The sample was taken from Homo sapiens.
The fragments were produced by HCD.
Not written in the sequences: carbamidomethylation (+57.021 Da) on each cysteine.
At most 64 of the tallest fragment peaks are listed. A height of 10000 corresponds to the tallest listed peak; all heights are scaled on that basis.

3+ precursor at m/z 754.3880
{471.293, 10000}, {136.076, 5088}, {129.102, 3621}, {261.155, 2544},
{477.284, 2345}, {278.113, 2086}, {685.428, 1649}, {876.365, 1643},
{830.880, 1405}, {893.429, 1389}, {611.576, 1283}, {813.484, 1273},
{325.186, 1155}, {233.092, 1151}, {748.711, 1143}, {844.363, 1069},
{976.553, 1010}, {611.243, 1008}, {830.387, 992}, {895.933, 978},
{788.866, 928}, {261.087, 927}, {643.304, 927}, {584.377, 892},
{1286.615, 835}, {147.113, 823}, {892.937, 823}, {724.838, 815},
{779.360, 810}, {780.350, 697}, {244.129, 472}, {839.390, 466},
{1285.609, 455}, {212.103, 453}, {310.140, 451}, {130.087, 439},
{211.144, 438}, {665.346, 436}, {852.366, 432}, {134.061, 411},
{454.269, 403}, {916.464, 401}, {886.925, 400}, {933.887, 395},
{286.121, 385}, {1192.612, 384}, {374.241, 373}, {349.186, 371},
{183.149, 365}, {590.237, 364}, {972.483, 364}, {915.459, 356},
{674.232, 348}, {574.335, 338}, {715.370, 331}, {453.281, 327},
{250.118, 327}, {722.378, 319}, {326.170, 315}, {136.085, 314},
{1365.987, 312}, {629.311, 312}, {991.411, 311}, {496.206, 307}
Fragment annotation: {"y1": 147.113, "y2": 261.155, "y3": 374.241, "y4": 471.293, "y5": 584.377, "y6": 685.428, "y7": 813.484, "y8": 976.553, "y10": 1192.612, "y16++": 892.937, "b3": 349.186, "b4": 477.284, "b5": 574.335, "b8": 915.459, "b9": 972.483, "b12": 1285.609, "b12++": 643.304, "b13++": 724.838, "b14++": 788.866, "b15++": 839.390, "b16++": 895.933, "y1-H2O": 129.102, "y1-NH3": 130.087, "y2-NH3": 244.129, "y4-H2O": 453.281, "y4-NH3": 454.269, "y12-NH3++": 665.346, "b14-NH3++": 780.350, "b15-H2O++": 830.387, "b15-NH3++": 830.880, "b16-H2O++": 886.925, "precursor-NH3+++": 748.711, "int IP-CO": 183.149, "int IP": 211.144, "int PPD": 310.140, "int PLN": 325.186, "int PPDEG": 496.206, "imm Y": 136.076, "b8 M+1": 916.464}
Best candidate: KGYKPPDEGPSEYQTIPLNK [confident]
Formula: C102H157N25O33 | Monoisotopic mass: 2260.1376 Da | Intensity explained: 73% | Bonds covered: 14 of 19 | Observed mass: 2260.142 Da